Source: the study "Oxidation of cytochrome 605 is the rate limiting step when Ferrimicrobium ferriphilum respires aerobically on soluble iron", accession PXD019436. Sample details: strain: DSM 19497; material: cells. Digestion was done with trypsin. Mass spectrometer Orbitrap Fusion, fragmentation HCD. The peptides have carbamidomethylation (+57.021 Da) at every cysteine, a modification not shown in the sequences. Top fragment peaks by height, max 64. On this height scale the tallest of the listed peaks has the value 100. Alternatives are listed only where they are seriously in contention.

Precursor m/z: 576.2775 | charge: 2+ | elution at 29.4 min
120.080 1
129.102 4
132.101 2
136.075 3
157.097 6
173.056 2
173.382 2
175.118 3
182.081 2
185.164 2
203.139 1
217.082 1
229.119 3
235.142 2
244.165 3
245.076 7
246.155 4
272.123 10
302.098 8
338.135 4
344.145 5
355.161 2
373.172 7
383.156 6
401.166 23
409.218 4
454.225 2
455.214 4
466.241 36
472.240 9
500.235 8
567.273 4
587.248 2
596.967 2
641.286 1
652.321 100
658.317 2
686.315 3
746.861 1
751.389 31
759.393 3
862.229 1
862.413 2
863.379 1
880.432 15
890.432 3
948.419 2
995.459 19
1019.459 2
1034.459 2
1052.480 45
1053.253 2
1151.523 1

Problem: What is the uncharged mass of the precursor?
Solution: Multiplying (m/z − 1.00728) by 2 gives a neutral mass of 1150.540 Da.

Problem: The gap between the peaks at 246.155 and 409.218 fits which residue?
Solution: Difference 163.063, in line with tyrosine (Y) (residue mass 163.063).

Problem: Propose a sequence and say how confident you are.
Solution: VGDEVWGYAR
Estimated probability: 0.99

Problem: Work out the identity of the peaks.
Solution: a_2 129.102 | imm Y 136.075 | b_2 157.097 | int GD 173.056 | y_1 175.118 | int DE-CO 217.082 | int EV 229.119 | int DE 245.076 | y_2 246.155 | b_3 272.123 | int GDE 302.098 | int DEV 344.145 | a_4 373.172 | b_4-H2O 383.156 | b_4 401.166 | y_3 409.218 | y_4 466.241 | a_5 472.240 | b_5 500.235 | parent-H2O 2+ 567.273 | y_5 652.321 | a_6 658.317 | b_6 686.315 | y_6 751.389 | y_7-H2O 862.413 | y_7 880.432 | y_8 995.459 | y_9-H2O 1034.459 | y_9 1052.480

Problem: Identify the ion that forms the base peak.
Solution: m/z 652.321 = y_5; the last 5 residues (WGYAR), charge 1+.

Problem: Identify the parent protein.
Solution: Zinc-type alcohol dehydrogenase-like protein (FEAC_15920, A0A0D8FTQ5), residues 83 to 92.

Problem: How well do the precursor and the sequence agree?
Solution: From the calculated m/z, 576.2776, an error of -0.2 ppm follows.

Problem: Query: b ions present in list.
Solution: b2, b3, b4, b5 and b6.